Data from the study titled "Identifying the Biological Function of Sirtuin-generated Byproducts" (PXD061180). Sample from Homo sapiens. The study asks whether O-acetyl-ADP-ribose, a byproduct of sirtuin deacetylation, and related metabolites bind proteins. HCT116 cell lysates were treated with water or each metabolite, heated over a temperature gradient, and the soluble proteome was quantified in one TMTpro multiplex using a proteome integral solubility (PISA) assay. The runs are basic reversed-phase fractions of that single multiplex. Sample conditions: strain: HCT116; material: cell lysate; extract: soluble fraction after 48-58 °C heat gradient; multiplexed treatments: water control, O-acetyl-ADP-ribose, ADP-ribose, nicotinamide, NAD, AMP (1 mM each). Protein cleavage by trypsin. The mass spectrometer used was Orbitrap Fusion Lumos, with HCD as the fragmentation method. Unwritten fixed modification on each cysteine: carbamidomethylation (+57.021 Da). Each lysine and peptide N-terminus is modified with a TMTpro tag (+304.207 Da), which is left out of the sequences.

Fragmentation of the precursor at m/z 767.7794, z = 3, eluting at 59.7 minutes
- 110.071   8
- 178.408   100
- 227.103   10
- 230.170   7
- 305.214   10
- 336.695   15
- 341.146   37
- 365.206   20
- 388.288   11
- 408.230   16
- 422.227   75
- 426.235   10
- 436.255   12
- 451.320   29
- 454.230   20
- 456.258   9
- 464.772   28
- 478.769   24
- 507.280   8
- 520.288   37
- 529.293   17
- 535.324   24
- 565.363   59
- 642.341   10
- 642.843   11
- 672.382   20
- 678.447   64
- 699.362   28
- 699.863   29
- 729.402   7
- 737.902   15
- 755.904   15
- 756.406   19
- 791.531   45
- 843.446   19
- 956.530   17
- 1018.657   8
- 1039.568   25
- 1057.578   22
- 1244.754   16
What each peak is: y1 +K = 451.320, y2 +N = 565.363, y3 +L = 678.447, y4 +I = 791.531, y6 +NI = 1018.657, y8 +PE = 1244.754, b1 +M = 436.255, b2 +V = 535.324, b3 +H = 672.382, b3(2+) = 336.695, b4 +G = 729.402, b4(2+) = 365.206, b5 +N = 843.446, b5(2+) = 422.227, b6 +I = 956.530, b6(2+) = 478.769, b7 +T = 1057.578, b7(2+) = 529.293, b9(2+) +PE = 642.341, b10(2+) +N = 699.362, b11(2+) +I = 755.904, b7-H2O = 1039.568, b7-H2O(2+) = 520.288, int PE = 227.103, int PEN = 341.146, int NITP = 426.235, int PENI = 454.230, immonium H = 110.071, cleaved tag = 305.214, b9(2+) isotope = 642.843, b10(2+) isotope = 699.863, b11(2+) isotope = 756.406
Candidate: MVHGNITPENIILNK
Assignment confidence: confident, 99%
Elemental formula: C90[13C]14H175N23[15N]4O28S
Theoretical neutral mass: 2300.3172 Da
Error: -0.3 ppm
Bonds covered: 13 of 14
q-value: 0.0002
Protein: SCY1-like protein 2 (SCYL2, Q6P3W7)
Residues: 174-188
Taxon: Homo sapiens